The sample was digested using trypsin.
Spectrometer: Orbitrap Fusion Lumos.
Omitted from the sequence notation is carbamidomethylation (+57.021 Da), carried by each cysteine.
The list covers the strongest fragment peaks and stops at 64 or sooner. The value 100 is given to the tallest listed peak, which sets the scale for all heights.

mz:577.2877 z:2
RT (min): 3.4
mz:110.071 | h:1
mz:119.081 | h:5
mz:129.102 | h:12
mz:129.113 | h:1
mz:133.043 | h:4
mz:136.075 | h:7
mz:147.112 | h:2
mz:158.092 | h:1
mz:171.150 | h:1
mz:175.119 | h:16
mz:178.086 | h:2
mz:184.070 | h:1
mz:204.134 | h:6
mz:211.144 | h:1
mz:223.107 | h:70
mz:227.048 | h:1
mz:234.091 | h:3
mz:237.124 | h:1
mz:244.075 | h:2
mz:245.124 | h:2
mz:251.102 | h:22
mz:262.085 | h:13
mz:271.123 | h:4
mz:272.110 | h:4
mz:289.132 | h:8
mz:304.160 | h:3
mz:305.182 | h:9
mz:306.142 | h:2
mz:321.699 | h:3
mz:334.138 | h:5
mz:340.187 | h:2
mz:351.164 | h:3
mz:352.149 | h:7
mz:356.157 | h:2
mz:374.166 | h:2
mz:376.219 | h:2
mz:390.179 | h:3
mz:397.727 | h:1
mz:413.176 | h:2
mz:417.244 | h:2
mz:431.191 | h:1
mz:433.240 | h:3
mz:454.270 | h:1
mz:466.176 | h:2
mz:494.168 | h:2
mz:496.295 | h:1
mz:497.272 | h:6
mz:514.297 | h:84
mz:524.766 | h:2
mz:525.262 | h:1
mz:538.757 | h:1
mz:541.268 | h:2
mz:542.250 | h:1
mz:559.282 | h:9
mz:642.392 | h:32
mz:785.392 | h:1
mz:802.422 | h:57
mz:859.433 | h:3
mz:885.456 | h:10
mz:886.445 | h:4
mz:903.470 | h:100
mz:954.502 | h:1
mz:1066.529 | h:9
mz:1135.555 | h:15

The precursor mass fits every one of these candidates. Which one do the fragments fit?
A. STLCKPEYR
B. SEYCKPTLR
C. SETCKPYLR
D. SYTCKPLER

The answer is SYTCKPLER, option D.

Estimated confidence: very high
Peaks accounted for: 903.470 y7+ | 514.297 y4+ | 223.107 a2+ | 802.422 y6+ | 642.392 y5+ | 251.102 b2+ | 175.119 y1+ | 262.085 int TC | 885.456 y7-H2O+ | 1066.529 y8+ | 289.132 int CK | 352.149 b3+ | 136.075 Y immonium | 497.272 y4-NH3+ | 334.138 b3-H2O+ | 886.445 y7-NH3+ | 133.043 C(cam) immonium | 321.699 y5++ | 390.179 int TCK | 304.160 y2+ | 234.091 int TC-CO | 524.766 y8-H2O++ | 417.244 y3+ | 340.187 int PLE | 494.168 b4-H2O+ | 244.075 int TC-H2O | 785.392 y6-NH3+ | 158.092 y1-NH3+ | 129.113 R immonium | 525.262 y8-NH3++ | 211.144 int PL